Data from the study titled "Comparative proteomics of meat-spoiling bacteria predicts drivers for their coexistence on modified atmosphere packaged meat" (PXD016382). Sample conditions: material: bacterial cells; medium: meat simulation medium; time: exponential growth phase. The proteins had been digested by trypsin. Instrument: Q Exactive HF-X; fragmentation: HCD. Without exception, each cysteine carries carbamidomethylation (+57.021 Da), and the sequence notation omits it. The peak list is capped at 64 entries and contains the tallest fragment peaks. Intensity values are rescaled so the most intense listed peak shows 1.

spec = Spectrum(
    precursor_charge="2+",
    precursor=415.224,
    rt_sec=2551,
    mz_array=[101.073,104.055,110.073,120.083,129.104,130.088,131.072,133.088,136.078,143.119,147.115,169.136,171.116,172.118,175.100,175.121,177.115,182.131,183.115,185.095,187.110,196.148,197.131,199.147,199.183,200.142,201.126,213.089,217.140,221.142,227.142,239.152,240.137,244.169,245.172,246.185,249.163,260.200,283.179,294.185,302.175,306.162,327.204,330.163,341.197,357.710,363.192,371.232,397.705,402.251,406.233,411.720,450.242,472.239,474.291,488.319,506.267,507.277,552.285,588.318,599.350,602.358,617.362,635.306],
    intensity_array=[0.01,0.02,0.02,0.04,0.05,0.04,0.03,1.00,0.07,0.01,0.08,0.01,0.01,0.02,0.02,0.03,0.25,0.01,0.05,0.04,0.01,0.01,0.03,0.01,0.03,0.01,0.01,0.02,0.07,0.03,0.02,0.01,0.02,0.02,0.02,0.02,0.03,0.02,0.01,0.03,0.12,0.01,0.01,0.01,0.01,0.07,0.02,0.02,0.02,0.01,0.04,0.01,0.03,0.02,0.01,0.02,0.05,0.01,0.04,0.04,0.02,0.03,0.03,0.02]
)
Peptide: DPEDLLK [0.90]
Modified residues: none
Molecular formula: C36H60N8O14
Calculated mass: 828.4229 Da
Explained intensity: 13%
Bonds covered: 5 of 6
Residues the ladder does not order: D4-L5
Fragment ions: 147.115 = y1; 260.200 = y2; 488.319 = y4; 617.362 = y5; 357.710 = y6^2; 213.089 = b2; 129.104 = y1-H2O; 130.088 = y1-NH3; 599.350 = y5-H2O; 185.095 = a2